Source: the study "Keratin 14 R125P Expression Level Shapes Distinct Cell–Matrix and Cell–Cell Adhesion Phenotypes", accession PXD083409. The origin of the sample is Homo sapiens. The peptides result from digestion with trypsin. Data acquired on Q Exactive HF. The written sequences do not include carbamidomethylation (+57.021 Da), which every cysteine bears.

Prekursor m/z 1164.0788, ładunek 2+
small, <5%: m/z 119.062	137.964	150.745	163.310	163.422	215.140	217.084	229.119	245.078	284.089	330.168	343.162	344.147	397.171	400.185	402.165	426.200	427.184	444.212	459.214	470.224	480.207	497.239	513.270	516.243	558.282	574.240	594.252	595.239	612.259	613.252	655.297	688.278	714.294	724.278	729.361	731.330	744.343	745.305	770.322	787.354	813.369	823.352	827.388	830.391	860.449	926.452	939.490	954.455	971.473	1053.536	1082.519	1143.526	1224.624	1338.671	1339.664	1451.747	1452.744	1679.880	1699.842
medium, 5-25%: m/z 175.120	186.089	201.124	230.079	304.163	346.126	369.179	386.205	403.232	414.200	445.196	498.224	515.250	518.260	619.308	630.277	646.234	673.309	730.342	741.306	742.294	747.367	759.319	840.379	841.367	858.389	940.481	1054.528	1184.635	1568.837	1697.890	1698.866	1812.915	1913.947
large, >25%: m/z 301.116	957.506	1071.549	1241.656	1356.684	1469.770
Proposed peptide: ANDITDEVLDGLNPIQTDVER
Reliability: 0.99
Modifications: none; Formula: C97H159N27O39; Theoretical neutral mass: 2326.1288 Da; Backbone bonds with an ion: 19 of 20; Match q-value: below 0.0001; Protein's organism: Homo sapiens; Order not shown by the fragments: A1-N2
Peaks accounted for:
175.12: y_1
304.16: y_2
403.23: y_3
518.26: y_4
619.31: y_5
747.37: y_6
860.45: y_7
957.51: y_8
1071.55: y_9
1184.64: y_10
1241.66: y_11
1356.68: y_12
1469.77: y_13
1568.84: y_14
1697.89: y_15
1812.92: y_16
1913.95: y_17
186.09: b_2
301.12: b_3
414.20: b_4
515.25: b_5
630.28: b_6
759.32: b_7
858.39: b_8
971.47: b_9
1143.53: b_11
386.21: y_3-NH3
729.36: y_6-H2O
730.34: y_6-NH3
939.49: y_8-H2O
940.48: y_8-NH3
1053.54: y_9-H2O
1054.53: y_9-NH3
1224.62: y_11-NH3
1338.67: y_12-H2O
1339.66: y_12-NH3
1451.75: y_13-H2O
1452.74: y_13-NH3
1679.88: y_15-H2O
284.09: b_3-NH3
397.17: b_4-NH3
497.24: b_5-H2O
498.22: b_5-NH3
613.25: b_6-NH3
741.31: b_7-H2O
742.29: b_7-NH3
840.38: b_8-H2O
841.37: b_8-NH3
954.46: b_9-NH3
830.39: a_8
201.12: int(DI-CO)
215.14: int(IT)
217.08: int(TD)
229.12: int(DI)
230.08: int(ND)
245.08: int(DE)
330.17: int(DIT)
343.16: int(NDI)
344.15: int(DEV)
346.13: int(TDE)
400.19: int(DGLN)
444.21: int(NDIT)
445.20: int(DITD)
459.21: int(ITDE)